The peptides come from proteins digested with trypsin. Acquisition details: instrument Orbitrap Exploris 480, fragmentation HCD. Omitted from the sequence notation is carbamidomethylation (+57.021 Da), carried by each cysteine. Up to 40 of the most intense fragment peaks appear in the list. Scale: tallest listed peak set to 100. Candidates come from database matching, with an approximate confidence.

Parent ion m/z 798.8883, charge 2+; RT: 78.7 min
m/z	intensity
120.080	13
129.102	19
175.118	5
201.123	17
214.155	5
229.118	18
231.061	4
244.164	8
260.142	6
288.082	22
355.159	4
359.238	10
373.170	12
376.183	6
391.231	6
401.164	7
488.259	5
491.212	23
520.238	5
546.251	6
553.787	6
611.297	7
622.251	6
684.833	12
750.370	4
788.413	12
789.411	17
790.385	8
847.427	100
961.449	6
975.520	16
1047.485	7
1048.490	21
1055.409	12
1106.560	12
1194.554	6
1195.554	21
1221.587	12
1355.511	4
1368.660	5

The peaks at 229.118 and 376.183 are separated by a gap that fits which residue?
The spacing comes out at 147.065. That corresponds to phenylalanine (F), residue mass 147.068.

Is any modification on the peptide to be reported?
No.

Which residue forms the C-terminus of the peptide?
R, that is, arginine.

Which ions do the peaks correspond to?
120.080 [immonium F]; 175.118 [y1]; 201.123 [a2]; 229.118 [b2]; 260.142 [internal MK]; 359.238 [y3]; 376.183 [b3]; 488.259 [y8++]; 491.212 [b4]; 553.787 [y9++]; 611.297 [y10++]; 622.251 [b5]; 684.833 [y11++]; 750.370 [y6]; 847.427 [y7]; 975.520 [y8]; 1106.560 [y9]; 1221.587 [y10]; 1368.660 [y11]

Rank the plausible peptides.
DLFDMKPFEDALR
Estimated probability: 99%

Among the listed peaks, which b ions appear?
b2, b3, b4 and b5.